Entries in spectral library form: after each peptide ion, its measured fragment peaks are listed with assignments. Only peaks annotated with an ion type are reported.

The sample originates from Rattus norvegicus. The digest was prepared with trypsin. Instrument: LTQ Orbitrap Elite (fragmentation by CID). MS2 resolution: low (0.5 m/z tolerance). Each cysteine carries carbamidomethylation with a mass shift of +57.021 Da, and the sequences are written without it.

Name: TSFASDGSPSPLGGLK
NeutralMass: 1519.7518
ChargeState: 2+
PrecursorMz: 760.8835
mzs: [374.18, 407.05, 584.35, 585.42, 591.16, 593.32, 609.16, 666.99, 671.30, 735.19, 736.31, 751.79, 768.44, 769.45, 855.49, 856.45, 912.50, 913.52, 1027.49, 1028.53, 1114.61, 1115.69, 1185.58, 1374.62, 1375.66]
intensities: [11, 10, 39, 10, 12, 10, 20, 61, 20, 68, 21, 85, 100, 46, 27, 16, 50, 33, 34, 16, 46, 26, 14, 12, 9]
assignment: ["y4", "b4", "y6", "y6 iso1", "b6-H2O", "y13(2+)", "b6", "y14(2+)", "y7", "b8-H2O", "b8-H2O iso1", "p-H2O(2+)", "y8", "y8 iso1", "y9", "y9 iso1", "y10", "y10 iso1", "y11", "y11 iso1", "y12", "y12 iso1", "y13", "b15", "b15 iso1"]
Conf.: confident